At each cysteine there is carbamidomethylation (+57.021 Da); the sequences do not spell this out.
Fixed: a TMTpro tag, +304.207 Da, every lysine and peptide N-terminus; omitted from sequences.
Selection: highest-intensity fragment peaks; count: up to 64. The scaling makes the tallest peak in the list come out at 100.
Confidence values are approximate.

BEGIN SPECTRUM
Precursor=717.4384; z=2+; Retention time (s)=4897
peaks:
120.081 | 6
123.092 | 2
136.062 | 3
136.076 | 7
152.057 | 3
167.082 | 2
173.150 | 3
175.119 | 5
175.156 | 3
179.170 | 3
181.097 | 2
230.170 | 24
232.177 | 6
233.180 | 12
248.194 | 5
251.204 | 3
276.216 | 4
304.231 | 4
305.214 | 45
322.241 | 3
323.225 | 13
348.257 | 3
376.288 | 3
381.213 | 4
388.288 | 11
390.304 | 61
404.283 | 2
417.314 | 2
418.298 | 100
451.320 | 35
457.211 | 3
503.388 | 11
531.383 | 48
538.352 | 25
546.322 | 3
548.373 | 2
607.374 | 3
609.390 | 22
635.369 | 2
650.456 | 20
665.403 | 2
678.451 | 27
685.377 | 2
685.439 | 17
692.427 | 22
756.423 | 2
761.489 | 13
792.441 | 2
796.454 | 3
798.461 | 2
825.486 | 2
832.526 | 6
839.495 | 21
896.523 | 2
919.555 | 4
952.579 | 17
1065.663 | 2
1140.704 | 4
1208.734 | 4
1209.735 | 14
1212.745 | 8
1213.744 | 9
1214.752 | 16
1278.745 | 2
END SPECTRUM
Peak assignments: y1 at 451.32, y2 at 538.35, y3 at 609.39, y4 at 756.42, b1 at 418.30, b2 at 531.38, b3 at 678.45, b4 at 825.49, b5 at 896.52, y4-CH4SO at 692.43, y5-CH4SO at 839.50, y6-CH4SO at 952.58, b4-CH4SO at 761.49, b5-CH4SO at 832.53, b6-CH4SO at 919.56, a1 at 390.30, a2 at 503.39, a3 at 650.46, precursor-CH4SO²⁺ at 685.44, imm F at 120.08, intact tag at 305.21
Assignment: IIFM[Oxidation]ASK, probability 0.99
PTMs: oxidation on M4
Formula: C54[13C]14H114N10[15N]4O16S
Precursor error: +0.9 ppm
Matched intensity: 70%
Observed mass: 1432.862 Da
Stretches of unproven order: none

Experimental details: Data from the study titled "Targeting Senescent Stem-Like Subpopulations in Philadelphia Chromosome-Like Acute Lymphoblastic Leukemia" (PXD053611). organism=Mus musculus. Experimental condition: run type: fraction series; material: leukemia cells from xenograft; health: CRLF2-rearranged Ph-like B-cell acute lymphoblastic leukemia; treatment: ruxolitinib in vivo; extract: TiO2 phosphopeptide enrichment; mixed channels: ruxolitinib 0, 3, 7, 28, 56 days in two xenograft models; fraction: 16. Protein cleavage by trypsin. Data were collected with HCD fragmentation on Q Exactive HF.